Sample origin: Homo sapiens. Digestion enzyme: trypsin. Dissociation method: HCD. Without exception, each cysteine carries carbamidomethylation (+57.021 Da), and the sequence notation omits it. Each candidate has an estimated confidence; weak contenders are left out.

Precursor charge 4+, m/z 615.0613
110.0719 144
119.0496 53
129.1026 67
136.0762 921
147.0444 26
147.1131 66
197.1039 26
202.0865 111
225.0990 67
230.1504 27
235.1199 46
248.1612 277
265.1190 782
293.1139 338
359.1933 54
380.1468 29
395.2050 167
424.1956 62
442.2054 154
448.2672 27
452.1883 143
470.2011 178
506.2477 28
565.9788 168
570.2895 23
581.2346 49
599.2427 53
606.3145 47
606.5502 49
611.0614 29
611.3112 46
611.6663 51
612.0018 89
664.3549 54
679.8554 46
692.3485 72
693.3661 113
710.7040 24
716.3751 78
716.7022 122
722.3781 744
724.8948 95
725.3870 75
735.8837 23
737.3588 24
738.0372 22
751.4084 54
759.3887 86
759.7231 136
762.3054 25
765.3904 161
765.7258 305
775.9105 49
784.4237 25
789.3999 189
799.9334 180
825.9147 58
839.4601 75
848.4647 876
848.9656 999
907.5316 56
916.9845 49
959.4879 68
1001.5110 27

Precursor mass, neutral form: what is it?
Using (m/z − 1.00728) × 4, the mass is 2456.216 Da.

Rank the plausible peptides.
YESSASHPPPRPPKHPSVEETK, very strong, 99%

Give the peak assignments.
{"110.0719": "imm(H)", "129.1026": "y1-H2O", "136.0762": "imm(Y)", "147.1131": "y1", "197.1039": "int(SH-CO)", "225.0990": "int(SH)", "230.1504": "y2-H2O", "235.1199": "int(HP)", "248.1612": "y2", "265.1190": "a2", "293.1139": "b2", "359.1933": "y3-H2O", "380.1468": "b3", "395.2050": "y7++", "448.2672": "int(PPPR)", "506.2477": "y4", "565.9788": "y15+++", "611.6663": "y16+++", "612.0018": "y16+++ M+1", "664.3549": "y18+++", "692.3485": "y6", "693.3661": "y19+++", "722.3781": "y20+++", "737.3588": "b20+++", "751.4084": "y13++", "762.3054": "b7", "765.3904": "y21+++", "765.7258": "y21+++ M+1", "789.3999": "y7", "799.9334": "y14++", "825.9147": "b15-H2O++", "839.4601": "y15-H2O++", "848.4647": "y15++", "848.9656": "y15++ M+1"}

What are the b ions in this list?
b2, b3, b7 and b20.

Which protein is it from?
Protein THEMIS (THEMIS, Q8N1K5), residues 546 to 567.